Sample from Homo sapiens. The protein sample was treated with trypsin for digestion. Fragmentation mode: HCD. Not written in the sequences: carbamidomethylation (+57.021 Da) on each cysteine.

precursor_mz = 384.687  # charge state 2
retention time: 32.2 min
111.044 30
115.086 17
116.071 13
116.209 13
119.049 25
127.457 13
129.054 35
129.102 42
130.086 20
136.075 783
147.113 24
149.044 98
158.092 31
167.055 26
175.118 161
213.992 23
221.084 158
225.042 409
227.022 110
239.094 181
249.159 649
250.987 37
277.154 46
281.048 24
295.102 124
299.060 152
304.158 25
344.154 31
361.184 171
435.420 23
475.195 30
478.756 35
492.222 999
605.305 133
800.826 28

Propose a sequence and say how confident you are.
YLMGER [firm]

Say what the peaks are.
y4 = 492.222 | Imm-Y = 136.075 | a2 = 249.159 | y3 = 361.184 | y1 = 175.118 | y5 = 605.305 | b2 = 277.154 | y1-NH3 = 158.092 | y3-NH3 = 344.154 | y4-NH3 = 475.195 | y2 = 304.158

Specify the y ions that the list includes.
y1, y2, y3, y4 and y5.

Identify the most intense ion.
What appears at m/z 492.222 is y4, namely the last 4 residues (MGER), charge 1+.